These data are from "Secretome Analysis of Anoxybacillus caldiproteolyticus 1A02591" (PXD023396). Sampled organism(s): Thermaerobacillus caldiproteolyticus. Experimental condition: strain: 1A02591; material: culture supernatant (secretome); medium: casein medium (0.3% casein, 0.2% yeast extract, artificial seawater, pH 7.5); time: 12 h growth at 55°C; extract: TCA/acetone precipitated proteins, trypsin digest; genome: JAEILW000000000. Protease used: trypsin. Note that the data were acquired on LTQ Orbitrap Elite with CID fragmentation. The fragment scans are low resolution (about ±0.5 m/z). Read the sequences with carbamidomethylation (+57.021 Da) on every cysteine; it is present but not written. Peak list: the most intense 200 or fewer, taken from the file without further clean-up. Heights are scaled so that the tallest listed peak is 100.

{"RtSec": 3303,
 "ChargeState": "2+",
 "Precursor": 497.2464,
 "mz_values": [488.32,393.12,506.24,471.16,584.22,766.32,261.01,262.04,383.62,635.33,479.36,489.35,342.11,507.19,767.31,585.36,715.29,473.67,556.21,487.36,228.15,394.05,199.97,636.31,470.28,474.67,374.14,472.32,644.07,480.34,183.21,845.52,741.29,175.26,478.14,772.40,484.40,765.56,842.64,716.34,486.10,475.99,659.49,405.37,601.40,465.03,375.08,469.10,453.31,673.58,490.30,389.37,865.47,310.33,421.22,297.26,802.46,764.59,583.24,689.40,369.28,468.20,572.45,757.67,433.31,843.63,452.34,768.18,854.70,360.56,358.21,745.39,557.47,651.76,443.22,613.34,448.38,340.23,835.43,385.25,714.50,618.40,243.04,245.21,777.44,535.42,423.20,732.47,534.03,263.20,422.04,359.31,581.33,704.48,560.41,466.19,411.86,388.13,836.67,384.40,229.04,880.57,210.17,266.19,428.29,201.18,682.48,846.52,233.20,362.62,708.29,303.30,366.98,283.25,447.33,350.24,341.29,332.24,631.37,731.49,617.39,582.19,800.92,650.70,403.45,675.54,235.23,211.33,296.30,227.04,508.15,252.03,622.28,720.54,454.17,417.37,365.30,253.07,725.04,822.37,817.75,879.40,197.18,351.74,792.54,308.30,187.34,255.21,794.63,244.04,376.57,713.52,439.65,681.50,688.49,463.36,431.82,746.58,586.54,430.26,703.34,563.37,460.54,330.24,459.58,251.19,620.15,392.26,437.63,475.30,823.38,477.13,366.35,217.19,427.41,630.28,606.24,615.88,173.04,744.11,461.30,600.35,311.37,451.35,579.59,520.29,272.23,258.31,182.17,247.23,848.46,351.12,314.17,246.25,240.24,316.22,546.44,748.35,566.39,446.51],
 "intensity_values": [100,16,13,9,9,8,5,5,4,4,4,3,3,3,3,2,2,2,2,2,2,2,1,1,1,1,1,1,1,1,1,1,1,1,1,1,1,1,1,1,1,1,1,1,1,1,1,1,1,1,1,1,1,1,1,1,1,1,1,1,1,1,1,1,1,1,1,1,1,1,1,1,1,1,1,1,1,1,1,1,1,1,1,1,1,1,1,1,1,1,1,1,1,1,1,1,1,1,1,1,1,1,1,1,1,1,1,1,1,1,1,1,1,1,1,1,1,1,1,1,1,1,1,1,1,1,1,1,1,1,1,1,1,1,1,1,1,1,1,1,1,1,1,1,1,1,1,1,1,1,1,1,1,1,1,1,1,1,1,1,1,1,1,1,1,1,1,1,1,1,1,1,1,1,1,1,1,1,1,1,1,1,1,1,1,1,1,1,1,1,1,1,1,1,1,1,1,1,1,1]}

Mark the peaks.
393.12 y3 | 506.24 y4 | 635.33 y5 | 766.32 y6 | 383.62 y6 2+ | 342.11 b3-NH3 | 471.16 b4-NH3 | 584.22 b5-NH3 | 488.32 precursor-H2O 2+ | 394.05 y3 isotope | 472.32 b4-NH3 isotope | 507.19 y4 isotope | 585.36 b5-NH3 isotope | 636.31 y5 isotope | 767.31 y6 isotope

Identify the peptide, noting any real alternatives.
QVMEIMSR, high, 99%